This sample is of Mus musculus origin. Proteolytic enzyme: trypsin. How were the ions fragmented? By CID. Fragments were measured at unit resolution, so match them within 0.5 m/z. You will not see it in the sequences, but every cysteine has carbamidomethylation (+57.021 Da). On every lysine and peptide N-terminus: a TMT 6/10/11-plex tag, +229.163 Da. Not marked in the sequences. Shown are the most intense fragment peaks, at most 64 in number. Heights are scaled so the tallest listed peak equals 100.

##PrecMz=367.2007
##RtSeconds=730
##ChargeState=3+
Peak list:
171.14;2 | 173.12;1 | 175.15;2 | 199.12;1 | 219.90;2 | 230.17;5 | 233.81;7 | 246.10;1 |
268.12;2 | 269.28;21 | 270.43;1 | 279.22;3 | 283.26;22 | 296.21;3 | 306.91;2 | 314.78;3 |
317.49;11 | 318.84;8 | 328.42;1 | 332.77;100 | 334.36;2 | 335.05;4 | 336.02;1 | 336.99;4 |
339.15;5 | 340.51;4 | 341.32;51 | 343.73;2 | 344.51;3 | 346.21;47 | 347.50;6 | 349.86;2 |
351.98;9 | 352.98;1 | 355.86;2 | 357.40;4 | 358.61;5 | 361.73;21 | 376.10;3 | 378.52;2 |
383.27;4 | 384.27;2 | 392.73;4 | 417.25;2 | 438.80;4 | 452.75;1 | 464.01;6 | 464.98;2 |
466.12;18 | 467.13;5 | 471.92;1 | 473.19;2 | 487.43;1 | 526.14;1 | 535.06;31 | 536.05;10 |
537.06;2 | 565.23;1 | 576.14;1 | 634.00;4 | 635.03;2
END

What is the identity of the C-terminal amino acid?
R, arginine.

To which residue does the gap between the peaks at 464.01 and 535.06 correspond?
For a gap of 71.05, the match is alanine (A), with residue mass 71.04.

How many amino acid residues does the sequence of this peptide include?
Peptide length = 7 residues.

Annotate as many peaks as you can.
335.05 -> y2 +CR, 464.01 -> y3 +E, 535.06 -> y4 +A, 317.49 -> y5 2+ +V, 466.12 -> b2 +HV, 283.26 -> b3 2+ +V, 339.15 -> a1, 464.98 -> y3 iso1, 467.13 -> b2 iso1, 536.05 -> y4 iso1

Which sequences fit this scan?
HVVAECR - probable

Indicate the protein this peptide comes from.
Aspartyl aminopeptidase (Dnpep, Q9Z2W0), residues 31 to 37 (not unique: other genes encoding it, 1).

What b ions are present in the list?
b2 and b3.

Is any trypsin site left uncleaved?
Missed sites: 0.